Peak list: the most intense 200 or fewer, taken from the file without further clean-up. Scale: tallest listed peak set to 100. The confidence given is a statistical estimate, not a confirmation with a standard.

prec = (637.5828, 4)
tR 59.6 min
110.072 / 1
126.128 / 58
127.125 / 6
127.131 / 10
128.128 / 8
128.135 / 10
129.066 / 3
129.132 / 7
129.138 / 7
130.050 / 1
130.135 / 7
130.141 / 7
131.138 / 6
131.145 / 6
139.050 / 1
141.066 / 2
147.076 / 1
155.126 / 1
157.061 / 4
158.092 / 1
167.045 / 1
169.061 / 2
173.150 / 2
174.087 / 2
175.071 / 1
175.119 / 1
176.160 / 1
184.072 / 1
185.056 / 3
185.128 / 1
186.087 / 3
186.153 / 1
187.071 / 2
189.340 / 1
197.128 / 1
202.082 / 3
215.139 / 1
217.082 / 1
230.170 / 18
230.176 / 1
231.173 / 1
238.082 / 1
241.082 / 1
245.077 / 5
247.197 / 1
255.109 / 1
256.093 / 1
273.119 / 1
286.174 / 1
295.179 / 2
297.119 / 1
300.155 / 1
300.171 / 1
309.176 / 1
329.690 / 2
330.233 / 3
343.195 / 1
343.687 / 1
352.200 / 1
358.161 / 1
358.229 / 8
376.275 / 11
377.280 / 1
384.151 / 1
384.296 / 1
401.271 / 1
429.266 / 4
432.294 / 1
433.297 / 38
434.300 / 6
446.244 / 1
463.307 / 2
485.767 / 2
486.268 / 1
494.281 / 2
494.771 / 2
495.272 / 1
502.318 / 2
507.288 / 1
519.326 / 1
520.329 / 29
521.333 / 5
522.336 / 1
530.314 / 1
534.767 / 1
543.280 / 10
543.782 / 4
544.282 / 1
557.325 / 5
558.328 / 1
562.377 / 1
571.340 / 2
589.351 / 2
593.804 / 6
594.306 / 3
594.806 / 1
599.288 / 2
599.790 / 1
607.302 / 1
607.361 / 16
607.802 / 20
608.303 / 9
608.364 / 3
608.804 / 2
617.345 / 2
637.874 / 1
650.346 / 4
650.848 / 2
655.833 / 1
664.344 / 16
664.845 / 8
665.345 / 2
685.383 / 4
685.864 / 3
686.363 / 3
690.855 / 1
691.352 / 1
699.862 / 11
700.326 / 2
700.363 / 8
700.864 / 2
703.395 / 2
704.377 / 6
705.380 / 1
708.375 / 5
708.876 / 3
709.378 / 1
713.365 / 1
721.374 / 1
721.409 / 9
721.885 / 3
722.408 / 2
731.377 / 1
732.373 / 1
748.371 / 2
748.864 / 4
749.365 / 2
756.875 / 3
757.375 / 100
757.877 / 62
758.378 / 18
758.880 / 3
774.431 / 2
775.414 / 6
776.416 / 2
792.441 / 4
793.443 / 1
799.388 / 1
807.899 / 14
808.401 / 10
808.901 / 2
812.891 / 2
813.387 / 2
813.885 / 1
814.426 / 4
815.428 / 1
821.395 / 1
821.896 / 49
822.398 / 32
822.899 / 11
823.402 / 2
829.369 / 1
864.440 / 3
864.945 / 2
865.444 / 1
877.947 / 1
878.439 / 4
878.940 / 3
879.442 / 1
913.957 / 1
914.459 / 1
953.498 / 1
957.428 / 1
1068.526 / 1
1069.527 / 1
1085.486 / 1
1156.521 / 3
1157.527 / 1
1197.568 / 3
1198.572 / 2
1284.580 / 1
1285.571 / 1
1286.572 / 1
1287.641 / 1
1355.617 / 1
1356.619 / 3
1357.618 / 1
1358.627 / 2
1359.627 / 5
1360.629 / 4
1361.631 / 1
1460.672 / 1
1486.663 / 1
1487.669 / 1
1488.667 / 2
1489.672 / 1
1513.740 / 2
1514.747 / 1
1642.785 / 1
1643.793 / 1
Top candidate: [TMT6plex]-QAQQERDELADEIANSSGK[TMT6plex] [99%]
Formula: C99[13C]8H177N29[15N]2O40
Matched intensity: 82%
Organism: Homo sapiens
Neutral mass: 2546.302 Da
Ion assignments:
ion	m/z
y1 +K[TMT6plex]	376.28
y2 +G	433.30
y3 +S	520.33
y4 +S	607.36
y5 +N	721.41
y6 +A	792.44
b1 +[TMT6plex]-Q	358.23
b2 +A	429.27
b3 +Q	557.33
b4 +Q	685.38
b5 +E	814.43
b6++ +R	485.77
b7++ +D	543.28
b8++ +E	607.80
b9++ +L	664.34
b10++ +A	699.86
b11 +D	1513.74
b11++	757.38
b12 +E	1642.79
b12++	821.90
b13++ +I	878.44
b14++ +A	913.96
y3-H2O	502.32
y4-H2O	589.35
y4-H2O++	295.18
y5-H2O	703.40
y5-NH3	704.38
y5-H2O++	352.20
y6-H2O	774.43
y6-NH3	775.41
b6-NH3	953.50
b7-NH3	1068.53
b7-NH3++	534.77
b8-NH3	1197.57
b8-NH3++	599.29
b9-NH3++	655.83
b10-H2O++	690.86
b10-NH3++	691.35
b11-H2O++	748.37
b11-NH3++	748.86
b12-H2O++	812.89
a1	330.23
a2	401.27
internal SS-CO	147.08
internal SS-H2O	157.06
internal AN-CO	158.09
internal NS-CO	174.09
internal SS	175.07
internal NS-H2O	184.07
internal LA	185.13
internal AN	186.09
internal AD	187.07
internal NS	202.08
internal DE-CO	217.08
internal DE	245.08
internal ANS-H2O	255.11
internal ANS	273.12
internal LAD	300.16
internal DEL	358.16
cleaved tag	230.17
reporter ion	126.13
reporter ion	127.13
reporter ion	127.13
reporter ion	128.13
reporter ion	128.14
reporter ion	129.13
reporter ion	129.14
reporter ion	130.14
reporter ion	130.14
reporter ion	131.14
reporter ion	131.15
cleaved tag isotope	231.17
y1 isotope	377.28
y2 isotope	434.30
b6++ isotope	486.27
y3 isotope	521.33
y3 2nd isotope	522.34
b7++ isotope	543.78
b7++ 2nd isotope	544.28
b3 isotope	558.33
b8-NH3++ isotope	599.79
b8++ isotope	608.30
y4 isotope	608.36
b8++ 2nd isotope	608.80
b9++ isotope	664.85
b9++ 2nd isotope	665.35
b10++ isotope	700.36
b10++ 2nd isotope	700.86
y5-NH3 isotope	705.38
y5 isotope	722.41
b11-NH3++ isotope	749.37
b11++ isotope	757.88
b11++ 2nd isotope	758.38
b11++ 3rd isotope	758.88
y6-NH3 isotope	776.42
y6 isotope	793.44
b12-H2O++ isotope	813.39
b12-H2O++ 2nd isotope	813.89
b5 isotope	815.43
b12++ isotope	822.40
b12++ 2nd isotope	822.90
b12++ 3rd isotope	823.40
b13++ isotope	878.94
b13++ 2nd isotope	879.44
b14++ isotope	914.46
b7-NH3 isotope	1069.53
b8-NH3 isotope	1198.57
b11 isotope	1514.75
b12 isotope	1643.79

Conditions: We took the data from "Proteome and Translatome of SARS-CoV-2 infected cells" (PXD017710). The sample comes from Homo sapiens. Sample conditions: run type: fraction series; material: cells; fraction: 1. Protease used: trypsin. Instrument: Q Exactive HF, HCD.